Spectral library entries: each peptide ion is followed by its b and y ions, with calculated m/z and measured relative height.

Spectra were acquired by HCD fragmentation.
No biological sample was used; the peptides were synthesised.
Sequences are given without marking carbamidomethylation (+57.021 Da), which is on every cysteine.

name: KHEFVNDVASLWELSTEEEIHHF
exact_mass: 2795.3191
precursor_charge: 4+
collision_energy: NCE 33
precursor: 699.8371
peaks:
166.086; 80 (y1)
266.161; 110 (b2)
303.145; 360 (y2)
321.174; 40 (b5++)
378.195; 70 (b6++)
395.204; 110 (b3)
435.709; 999 (b7++)
440.204; 370 (y3)
470.712; 20 (y7++)
485.243; 170 (b8++)
520.762; 70 (b9++)
521.235; 70 (y8++)
542.272; 100 (b4)
553.288; 110 (y4)
564.278; 70 (b10++)
564.751; 100 (y9++)
620.820; 40 (b11++)
621.293; 100 (y10++)
641.341; 130 (b5)
682.331; 100 (y5)
685.815; 60 (y11++)
713.859; 30 (b12++)
755.383; 60 (b6)
778.381; 40 (b13++)
778.854; 150 (y12++)
811.373; 120 (y6)
835.396; 30 (y13++)
870.410; 330 (b7)
878.912; 30 (y14++)
914.431; 40 (y15++)
940.416; 110 (y7)
969.479; 60 (b8)
1040.516; 40 (b9)
1041.464; 130 (y8)
1127.548; 30 (b10)
1128.496; 230 (y9)
1241.580; 50 (y10)

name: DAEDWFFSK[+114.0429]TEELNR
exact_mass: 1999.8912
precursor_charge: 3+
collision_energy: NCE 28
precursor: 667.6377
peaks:
175.119; 180 (y1)
187.071; 909 (b2)
289.162; 260 (y2)
316.114; 370 (b3)
402.246; 250 (y3)
431.141; 390 (b4)
502.262; 410 (y7++)
531.289; 579 (y4)
545.778; 559 (y8++)
617.220; 170 (b5)
619.312; 629 (y9++)
660.331; 440 (y5)
692.846; 929 (y10++)
761.379; 999 (y6)
764.289; 220 (b6)
785.886; 490 (y11++)
843.400; 679 (y12++)
907.921; 819 (y13++)
1003.517; 340 (y7)
1090.549; 569 (y8)
1237.617; 420 (y9)

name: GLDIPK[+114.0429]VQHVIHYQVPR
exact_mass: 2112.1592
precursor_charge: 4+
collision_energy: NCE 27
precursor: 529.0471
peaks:
171.113; 70 (b2)
286.140; 140 (b3)
399.224; 10 (b4)
400.214; 20 (y6++)
456.756; 20 (y7++)
499.299; 10 (y4)
506.290; 10 (y8++)
539.971; 10 (y12+++)
572.322; 999 (y13+++)
574.820; 20 (y9++)
610.016; 90 (y14+++)
638.849; 10 (y10++)
648.359; 130 (y15+++)
662.362; 30 (y5)
688.383; 30 (y11++)
799.421; 30 (y6)
809.452; 20 (y12++)
857.979; 150 (y13++)
912.505; 20 (y7)

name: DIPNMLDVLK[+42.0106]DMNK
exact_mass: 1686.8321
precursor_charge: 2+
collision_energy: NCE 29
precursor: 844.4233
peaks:
147.113; 60 (y1)
229.118; 50 (b2)
261.156; 110 (y2)
392.196; 110 (y3)
507.223; 230 (y4)
571.254; 300 (b5)
677.329; 290 (y5)
684.339; 20 (b6)
730.368; 999 (y12++)
790.413; 320 (y6)
889.481; 190 (y7)
898.434; 20 (b8)
1004.508; 490 (y8)
1117.592; 320 (y9)
1248.633; 200 (y10)
1362.676; 110 (y11)
1459.728; 130 (y12)

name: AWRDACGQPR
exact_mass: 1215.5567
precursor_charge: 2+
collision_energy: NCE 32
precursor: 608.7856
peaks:
175.119; 414 (y1)
258.124; 323 (b2)
272.172; 525 (y2)
414.225; 232 (b3)
457.252; 262 (y4)
480.227; 141 (y8++)
529.252; 373 (b4)
573.267; 151 (y9++)
617.282; 172 (y5)
688.320; 706 (y6)
760.320; 131 (b6)
803.346; 807 (y7)
817.341; 222 (b7)
945.400; 999 (b8)
1042.452; 202 (b9)

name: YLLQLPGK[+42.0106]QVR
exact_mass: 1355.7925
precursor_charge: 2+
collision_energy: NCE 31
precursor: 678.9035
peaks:
175.119; 20 (y1)
277.155; 270 (b2)
363.716; 70 (y6++)
390.239; 80 (b3)
402.246; 10 (y3)
420.259; 20 (y7++)
518.297; 80 (b4)
629.373; 30 (y5)
631.381; 30 (b5)
726.426; 999 (y6)
839.510; 270 (y7)
967.568; 190 (y8)
1080.652; 130 (y9)

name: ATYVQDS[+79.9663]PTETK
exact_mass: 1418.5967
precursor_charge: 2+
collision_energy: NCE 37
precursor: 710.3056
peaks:
147.113; 400 (y1)
173.092; 150 (b2)
248.160; 450 (y2)
336.155; 180 (b3)
377.203; 170 (y3)
478.251; 160 (y4)
493.197; 150 (y8++)
575.304; 999 (y5)
1084.456; 250 (y9)

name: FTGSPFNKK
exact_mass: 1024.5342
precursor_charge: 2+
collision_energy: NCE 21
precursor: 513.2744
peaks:
147.113; 50 (y1)
249.123; 450 (b2)
275.208; 10 (y2)
389.216; 190 (y7++)
393.177; 140 (b4)
439.740; 350 (y8++)
633.372; 390 (y5)
720.404; 90 (y6)
777.425; 999 (y7)
878.473; 170 (y8)

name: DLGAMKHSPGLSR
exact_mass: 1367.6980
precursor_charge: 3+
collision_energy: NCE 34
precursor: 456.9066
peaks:
175.119; 410 (y1)
229.118; 270 (b2)
262.151; 60 (y2)
265.158; 360 (y5++)
286.140; 140 (b3)
308.674; 40 (y6++)
357.177; 40 (b4)
375.235; 40 (y3)
377.204; 240 (y7++)
420.705; 30 (b8++)
432.257; 320 (y4)
441.251; 170 (y8++)
488.217; 10 (b5)
506.771; 120 (y9++)
529.309; 729 (y5)
542.290; 100 (y10++)
570.801; 999 (y11++)
616.341; 500 (y6)
627.343; 30 (y12++)
753.400; 529 (y7)
840.403; 30 (b8)
881.495; 60 (y8)
1012.536; 10 (y9)

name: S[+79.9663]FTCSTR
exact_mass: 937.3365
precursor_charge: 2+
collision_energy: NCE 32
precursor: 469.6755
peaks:
175.119; 450 (y1)
262.118; 40 (y4++)
276.167; 210 (y2)
312.642; 40 (y5++)
315.074; 50 (b2)
363.199; 999 (y3)
523.229; 939 (y4)
624.277; 649 (y5)
771.345; 40 (y6)

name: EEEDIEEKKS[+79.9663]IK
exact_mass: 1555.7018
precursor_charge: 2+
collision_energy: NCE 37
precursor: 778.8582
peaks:
147.113; 649 (y1)
259.092; 999 (b2)
260.197; 270 (y2)
427.195; 230 (y3)
503.162; 380 (b4)
1130.521; 330 (b9)